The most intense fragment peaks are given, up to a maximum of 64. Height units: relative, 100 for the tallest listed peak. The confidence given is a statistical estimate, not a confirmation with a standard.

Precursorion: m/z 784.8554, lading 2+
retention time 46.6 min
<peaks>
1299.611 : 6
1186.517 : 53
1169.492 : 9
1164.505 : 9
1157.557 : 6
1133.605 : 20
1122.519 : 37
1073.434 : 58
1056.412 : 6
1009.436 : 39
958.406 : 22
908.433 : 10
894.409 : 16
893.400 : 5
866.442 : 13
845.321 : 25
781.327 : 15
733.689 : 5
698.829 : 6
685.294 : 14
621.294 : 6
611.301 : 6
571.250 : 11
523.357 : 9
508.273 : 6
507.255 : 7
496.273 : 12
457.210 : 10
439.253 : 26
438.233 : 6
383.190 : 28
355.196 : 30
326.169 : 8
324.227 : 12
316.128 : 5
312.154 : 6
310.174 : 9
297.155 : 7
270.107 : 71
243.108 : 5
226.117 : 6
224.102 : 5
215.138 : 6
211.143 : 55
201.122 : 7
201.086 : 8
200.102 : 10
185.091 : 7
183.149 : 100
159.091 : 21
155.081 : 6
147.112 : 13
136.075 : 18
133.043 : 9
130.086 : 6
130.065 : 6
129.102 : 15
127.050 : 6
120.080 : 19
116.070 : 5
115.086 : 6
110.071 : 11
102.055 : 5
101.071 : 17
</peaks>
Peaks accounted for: y1 147.112, y2 310.174, y3 457.210, y4 571.250, y5 685.294, y6 845.321, y7 958.406, y8 1073.434, y9 1186.517, y10 1299.611, y11^2 698.829, b3 270.107, b4 383.190, b5 496.273, b6 611.301, y1-H2O 129.102, y1-NH3 130.086, y4-CH4SO 507.255, y5-CH4SO 621.294, y6-CH4SO 781.327, y7-CH4SO 894.409, y8-CH4SO 1009.436, y8-NH3 1056.412, y9-CH4SO 1122.519, y9-NH3 1169.492, a4 355.196, internal PII 324.227, internal DPI 326.169, internal DPII 439.253, C(cam) immonium 133.043, Y immonium 136.075
Top hit: GDPIIDLC[Carbamidomethyl]NNM[Oxidation]YK
How sure: 0.99
PTMs: carbamidomethylation on C8 and oxidation on M11 | Monoisotopic mass: 1567.7011 Da | Intensity explained: 59% | Bond coverage: 11 of 12 | Precursor neutral mass: 1567.696 Da | Peptide ends: one end was not made by the enzyme | Order not shown by the fragments: G1-D2

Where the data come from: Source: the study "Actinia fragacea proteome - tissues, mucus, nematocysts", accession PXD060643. Taxonomy: Actinia fragacea. Recorded for this sample: extract: SDT buffer protein extract, trypsin digest. Cleavage enzyme: trypsin. These spectra were measured on Q Exactive HF.